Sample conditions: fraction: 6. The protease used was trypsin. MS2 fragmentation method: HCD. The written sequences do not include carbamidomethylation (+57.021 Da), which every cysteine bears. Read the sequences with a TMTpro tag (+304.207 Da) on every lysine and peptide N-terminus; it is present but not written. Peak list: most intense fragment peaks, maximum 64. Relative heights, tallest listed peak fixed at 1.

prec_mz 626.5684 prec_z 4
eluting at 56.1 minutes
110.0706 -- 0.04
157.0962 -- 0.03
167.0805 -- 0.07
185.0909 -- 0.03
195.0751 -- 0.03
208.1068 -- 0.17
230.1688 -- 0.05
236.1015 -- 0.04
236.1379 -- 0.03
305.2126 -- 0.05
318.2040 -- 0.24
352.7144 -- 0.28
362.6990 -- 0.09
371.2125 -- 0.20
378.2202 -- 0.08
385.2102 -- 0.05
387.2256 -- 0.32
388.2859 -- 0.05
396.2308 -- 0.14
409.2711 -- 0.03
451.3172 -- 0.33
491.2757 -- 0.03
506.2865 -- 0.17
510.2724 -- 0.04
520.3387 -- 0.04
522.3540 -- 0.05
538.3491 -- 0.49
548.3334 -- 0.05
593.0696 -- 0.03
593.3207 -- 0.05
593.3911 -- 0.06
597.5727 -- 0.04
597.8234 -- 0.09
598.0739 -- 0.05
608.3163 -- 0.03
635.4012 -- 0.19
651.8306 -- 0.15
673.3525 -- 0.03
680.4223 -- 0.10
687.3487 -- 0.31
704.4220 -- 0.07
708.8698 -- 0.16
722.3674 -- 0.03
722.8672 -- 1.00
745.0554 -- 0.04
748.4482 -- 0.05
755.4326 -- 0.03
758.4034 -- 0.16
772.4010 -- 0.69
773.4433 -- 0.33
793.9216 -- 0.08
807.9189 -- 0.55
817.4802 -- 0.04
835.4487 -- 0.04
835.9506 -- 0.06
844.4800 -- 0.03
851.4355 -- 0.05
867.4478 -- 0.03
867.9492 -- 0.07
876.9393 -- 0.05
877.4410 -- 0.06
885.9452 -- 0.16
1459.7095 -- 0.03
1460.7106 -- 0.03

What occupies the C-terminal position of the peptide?
K, lysine.

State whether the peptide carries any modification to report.
Yes, the peptide carries phosphorylation on S16.

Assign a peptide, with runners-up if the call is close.
1. GEATAERPGEAAVASS[+79.9663]PSK: 99%

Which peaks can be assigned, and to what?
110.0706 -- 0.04 ?
157.0962 -- 0.03 int. PS-CO
167.0805 -- 0.07 int. PS-H2O
185.0909 -- 0.03 int. PS
195.0751 -- 0.03 ?
208.1068 -- 0.17 ?
230.1688 -- 0.05 ?
236.1015 -- 0.04 ?
236.1379 -- 0.03 ?
305.2126 -- 0.05 cleaved tag
318.2040 -- 0.24 y3 2+
352.7144 -- 0.28 y4-H3PO4 2+
362.6990 -- 0.09 ?
371.2125 -- 0.20 ?
378.2202 -- 0.08 ?
385.2102 -- 0.05 ?
387.2256 -- 0.32 ?
388.2859 -- 0.05 ?
396.2308 -- 0.14 y5-H3PO4 2+
409.2711 -- 0.03 ?
451.3172 -- 0.33 y1
491.2757 -- 0.03 b2
506.2865 -- 0.17 ?
510.2724 -- 0.04 b7 2+
520.3387 -- 0.04 y2-H2O
522.3540 -- 0.05 ?
538.3491 -- 0.49 y2
548.3334 -- 0.05 ?
593.0696 -- 0.03 ?
593.3207 -- 0.05 ?
593.3911 -- 0.06 ?
597.5727 -- 0.04 ?
597.8234 -- 0.09 ?
598.0739 -- 0.05 ?
608.3163 -- 0.03 ?
635.4012 -- 0.19 y3
651.8306 -- 0.15 b10 2+
673.3525 -- 0.03 ?
680.4223 -- 0.10 ?
687.3487 -- 0.31 b11 2+
704.4220 -- 0.07 y4-H3PO4
708.8698 -- 0.16 ?
722.3674 -- 0.03 ?
722.8672 -- 1.00 b12 2+
745.0554 -- 0.04 ?
748.4482 -- 0.05 ?
755.4326 -- 0.03 ?
758.4034 -- 0.16 ?
772.4010 -- 0.69 b13 2+
773.4433 -- 0.33 ?
793.9216 -- 0.08 ?
807.9189 -- 0.55 b14 2+
817.4802 -- 0.04 ?
835.4487 -- 0.04 ?
835.9506 -- 0.06 ?
844.4800 -- 0.03 ?
851.4355 -- 0.05 b15 2+
867.4478 -- 0.03 ?
867.9492 -- 0.07 ?
876.9393 -- 0.05 ?
877.4410 -- 0.06 ?
885.9452 -- 0.16 b16-H3PO4 2+
1459.7095 -- 0.03 ?
1460.7106 -- 0.03 ?

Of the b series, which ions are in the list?
b2, b7, b10, b11, b12, b13, b14 and b15.